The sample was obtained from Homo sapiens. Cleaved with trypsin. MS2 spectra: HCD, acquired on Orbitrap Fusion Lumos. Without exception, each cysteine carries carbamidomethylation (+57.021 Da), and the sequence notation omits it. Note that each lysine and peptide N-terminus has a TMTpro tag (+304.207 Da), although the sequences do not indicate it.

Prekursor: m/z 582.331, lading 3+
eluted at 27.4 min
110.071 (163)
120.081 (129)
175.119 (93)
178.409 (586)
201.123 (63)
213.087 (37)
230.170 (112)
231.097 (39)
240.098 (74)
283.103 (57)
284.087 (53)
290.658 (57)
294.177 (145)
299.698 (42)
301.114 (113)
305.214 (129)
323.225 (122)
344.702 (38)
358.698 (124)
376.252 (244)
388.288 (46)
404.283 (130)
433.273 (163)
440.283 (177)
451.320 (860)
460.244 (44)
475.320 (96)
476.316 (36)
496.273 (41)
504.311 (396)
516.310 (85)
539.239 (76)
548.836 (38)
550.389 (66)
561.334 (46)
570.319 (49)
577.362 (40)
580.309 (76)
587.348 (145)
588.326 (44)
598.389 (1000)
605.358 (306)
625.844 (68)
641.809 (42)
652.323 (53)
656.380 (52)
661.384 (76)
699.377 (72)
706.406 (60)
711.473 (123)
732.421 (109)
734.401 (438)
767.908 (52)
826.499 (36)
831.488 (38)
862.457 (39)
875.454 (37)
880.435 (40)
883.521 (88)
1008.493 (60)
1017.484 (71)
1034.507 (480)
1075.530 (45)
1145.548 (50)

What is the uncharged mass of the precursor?
1743.971 Da. Working: subtract the proton mass 1.00728 from the m/z, then multiply by 3.

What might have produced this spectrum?
AQTEQGDIFK
Chance of being right: 99%

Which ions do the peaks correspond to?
{"598.39": "y2", "451.32": "y1", "1034.51": "b7", "734.40": "b4", "504.31": "b2", "605.36": "b3", "376.25": "b1", "587.35": "b3-H2O", "120.08": "imm F", "305.21": "whole tag", "711.47": "y3", "301.11": "internal QGD", "883.52": "y5", "1017.48": "b7-NH3", "706.41": "a4", "588.33": "b3-NH3", "299.70": "y2²⁺", "577.36": "a3", "862.46": "b5", "231.10": "internal TE", "213.09": "internal TE-H2O", "826.50": "y4", "476.32": "a2"}